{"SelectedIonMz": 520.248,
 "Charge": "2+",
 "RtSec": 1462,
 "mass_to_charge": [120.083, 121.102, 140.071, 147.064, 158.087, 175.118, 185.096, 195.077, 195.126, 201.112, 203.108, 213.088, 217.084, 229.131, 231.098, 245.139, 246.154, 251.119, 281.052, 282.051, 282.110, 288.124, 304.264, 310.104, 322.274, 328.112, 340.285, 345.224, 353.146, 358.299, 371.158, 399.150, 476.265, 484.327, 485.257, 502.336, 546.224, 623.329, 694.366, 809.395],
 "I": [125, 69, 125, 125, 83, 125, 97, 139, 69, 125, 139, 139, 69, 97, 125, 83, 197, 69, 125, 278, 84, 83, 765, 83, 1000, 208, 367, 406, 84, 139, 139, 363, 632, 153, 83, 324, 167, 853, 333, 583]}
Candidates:
1) ETDAFMVAR (0.99)
Theoretical neutral mass: 1038.4804 Da | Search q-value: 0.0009 | Protein match: Pyruvate kinase (LOC101498888, A0A1S2XJJ5) | Protein positions: 256-264 | Species: Cicer arietinum | Precursor neutral mass: 1038.481 Da
What each peak is: y5 (623.329), y4 (476.265), y7 (809.395), y3 (345.224), b4-H2O (399.150), y6 (694.366), b3-H2O (328.112), y2 (246.154), b5-H2O (546.224), b2-H2O (213.088), imm F (120.083), y1 (175.118), b2 (231.098), y2-NH3 (229.131)

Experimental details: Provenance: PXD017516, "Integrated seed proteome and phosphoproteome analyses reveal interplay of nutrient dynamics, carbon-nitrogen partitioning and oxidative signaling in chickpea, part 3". Sample organism: Cicer arietinum. Phosphoproteome study of chickpea seeds across three sequential developmental phases (nutrient synthesis, accumulation and utilization), spanning the photoheterotrophic developing seed to mature and germinating seeds. TiO2-enriched phosphopeptides from each phase were analysed in triplicate. Proteins were digested with trypsin. The peptides were measured on TripleTOF 6600.